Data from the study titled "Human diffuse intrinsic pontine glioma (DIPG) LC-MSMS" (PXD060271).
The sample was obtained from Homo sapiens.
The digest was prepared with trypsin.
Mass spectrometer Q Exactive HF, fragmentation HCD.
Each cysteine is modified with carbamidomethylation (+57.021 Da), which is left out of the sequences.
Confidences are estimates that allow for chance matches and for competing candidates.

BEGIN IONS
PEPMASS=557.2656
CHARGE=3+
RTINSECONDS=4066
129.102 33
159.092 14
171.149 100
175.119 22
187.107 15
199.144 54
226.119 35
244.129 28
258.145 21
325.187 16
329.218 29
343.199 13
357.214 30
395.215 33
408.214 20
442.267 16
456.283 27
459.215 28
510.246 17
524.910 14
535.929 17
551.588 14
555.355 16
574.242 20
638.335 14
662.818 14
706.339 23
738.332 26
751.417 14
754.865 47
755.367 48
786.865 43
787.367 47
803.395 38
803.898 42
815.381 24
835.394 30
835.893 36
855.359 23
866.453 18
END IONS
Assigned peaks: 175.119 y1 +R | 459.215 y3 +HM(+15.99) | 574.242 y4 +D | 408.214 y6^2 +LK | 738.332 y12^2 | 786.865 y13^2 +P | 524.910 y13^3 | 855.359 b8 | 395.215 y3-CH4SO | 638.335 y5-CH4SO | 751.417 y6-CH4SO | 866.453 y7-CH4SO | 706.339 y12-CH4SO^2 | 754.865 y13-CH4SO^2 | 535.929 precursor-CH4SO^3 | 551.588 precursor-NH3^3 | 835.394 precursor^2 | 159.092 imm(W) | 755.367 y13-CH4SO^2 isotope | 787.367 y13^2 isotope | 835.893 precursor^2 isotope
Putative IDs:
  PPSGSWQDLKDHM(+15.99)R 0.80